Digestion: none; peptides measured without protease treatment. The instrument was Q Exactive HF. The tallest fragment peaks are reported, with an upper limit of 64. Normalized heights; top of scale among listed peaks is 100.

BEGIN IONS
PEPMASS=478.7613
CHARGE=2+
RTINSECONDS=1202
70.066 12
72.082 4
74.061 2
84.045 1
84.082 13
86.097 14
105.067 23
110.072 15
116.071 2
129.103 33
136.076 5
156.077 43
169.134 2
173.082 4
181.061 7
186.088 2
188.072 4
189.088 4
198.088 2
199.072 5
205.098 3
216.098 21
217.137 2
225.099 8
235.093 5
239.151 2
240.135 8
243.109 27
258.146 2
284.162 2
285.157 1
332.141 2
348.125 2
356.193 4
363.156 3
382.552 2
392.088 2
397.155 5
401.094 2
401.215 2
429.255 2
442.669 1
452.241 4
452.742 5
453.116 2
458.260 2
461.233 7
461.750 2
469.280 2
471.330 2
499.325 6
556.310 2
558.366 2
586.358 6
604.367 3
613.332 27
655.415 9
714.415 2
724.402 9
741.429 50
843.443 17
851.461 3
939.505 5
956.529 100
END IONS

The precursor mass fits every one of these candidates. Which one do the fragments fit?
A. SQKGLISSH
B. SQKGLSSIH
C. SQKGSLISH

C (SQKGSLISH). Matched b and y ion counts: 8 for A, 7 for B and 10 for C.

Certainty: almost certain
Interpreted peaks: 84.045 [immonium Q-NH3]; 84.082 [immonium K-NH3]; 86.097 [immonium L/I]; 110.072 [immonium H]; 156.077 [y1+]; 198.088 [b2-H2O+]; 199.072 [b2-NH3+]; 216.098 [b2+]; 225.099 [y2-H2O+]; 240.135 [int GSL-H2O]; 243.109 [y2+]; 258.146 [int GSL]; 356.193 [y3+]; 401.215 [b4+]; 469.280 [y4+]; 556.310 [y5+]; 613.332 [y6+]; 714.415 [b7+]; 724.402 [y7-NH3+]; 741.429 [y7+]